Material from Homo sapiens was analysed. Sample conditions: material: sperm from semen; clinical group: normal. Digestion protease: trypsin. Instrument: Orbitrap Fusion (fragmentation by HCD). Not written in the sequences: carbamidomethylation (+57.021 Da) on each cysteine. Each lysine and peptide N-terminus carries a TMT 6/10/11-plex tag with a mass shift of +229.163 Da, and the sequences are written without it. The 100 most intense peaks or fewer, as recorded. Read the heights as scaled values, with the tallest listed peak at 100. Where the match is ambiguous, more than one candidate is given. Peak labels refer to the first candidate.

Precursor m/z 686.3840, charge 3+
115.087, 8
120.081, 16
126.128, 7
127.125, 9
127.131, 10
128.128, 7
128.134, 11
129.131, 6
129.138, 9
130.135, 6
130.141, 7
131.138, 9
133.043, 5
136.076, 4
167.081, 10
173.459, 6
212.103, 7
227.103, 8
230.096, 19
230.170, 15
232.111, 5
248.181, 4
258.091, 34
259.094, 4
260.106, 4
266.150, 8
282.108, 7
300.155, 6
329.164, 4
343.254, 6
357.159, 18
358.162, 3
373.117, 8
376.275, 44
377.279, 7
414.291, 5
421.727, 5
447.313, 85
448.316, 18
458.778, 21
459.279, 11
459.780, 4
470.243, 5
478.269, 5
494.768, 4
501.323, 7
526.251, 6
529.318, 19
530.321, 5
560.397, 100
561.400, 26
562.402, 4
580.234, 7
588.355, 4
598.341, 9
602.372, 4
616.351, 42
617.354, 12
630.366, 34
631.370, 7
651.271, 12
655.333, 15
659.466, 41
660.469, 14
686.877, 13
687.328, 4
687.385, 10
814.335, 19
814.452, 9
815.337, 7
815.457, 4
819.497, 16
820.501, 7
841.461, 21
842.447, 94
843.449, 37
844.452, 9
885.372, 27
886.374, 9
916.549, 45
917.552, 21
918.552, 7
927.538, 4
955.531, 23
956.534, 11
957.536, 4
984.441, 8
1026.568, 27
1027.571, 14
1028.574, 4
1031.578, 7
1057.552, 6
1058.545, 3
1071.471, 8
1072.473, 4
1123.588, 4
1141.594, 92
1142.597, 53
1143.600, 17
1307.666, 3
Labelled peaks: y3 (560.397); b6 (842.447); b9 (1141.594); y2 (447.313); b9 13C (1142.597); y6 (916.549); y1 (376.275); b4 (616.351); y4 (659.466); b6 13C (843.449); internal PC (258.091); b8 (1026.568); y3 13C (561.400); b7 (955.531); y6 13C (917.552); y6++ (458.778); internal PC-CO (230.096); b3 (529.318); internal PCV (357.159); y2 13C (448.316); b9 13C2 (1143.600); y5 (819.497); cleaved tag (230.170); b8 13C (1027.571); y4 13C (660.469); b4 13C (617.354); reporter (128.134); b7 13C (956.534); y6++ 13C (459.279); reporter (127.131); b4-H2O (598.341); a6 (814.452); reporter (131.138); reporter (127.125); reporter (129.138); b6 13C2 (844.452); internal PE (227.103); internal DPC (373.117); reporter (130.141); y5 13C (820.501); y1 13C (377.279); reporter (126.128); reporter (128.128); y7 (1031.578); a3 (501.323); y6 13C2 (918.552); internal LAD (300.155); reporter (129.131); reporter (130.135); b1 (343.254); internal PELAD (526.251); C(cam) immonium (133.043); b3 13C (530.321); internal CV-CO (232.111); internal PCVL (470.243); a4 (588.355); a7 (927.538); b8 13C2 (1028.574); internal CV (260.106); internal PC 13C (259.094); a6 13C (815.457); b9-H2O (1123.588); y6++ 13C2 (459.780); y3 13C2 (562.402); b7 13C2 (957.536); internal PCV 13C (358.162)
Peptide matches:
1) LGESPELADPCVLAK, 0.99
PTMs: only the fixed ones
Molecular formula: C85[13C]8H155N19[15N]2O28S
Explained intensity: 79%
Source protein: Sperm acrosome developmental regulator (SPACDR, Q8IZ16)
Stretches of unproven order: G2-E3, P5-E6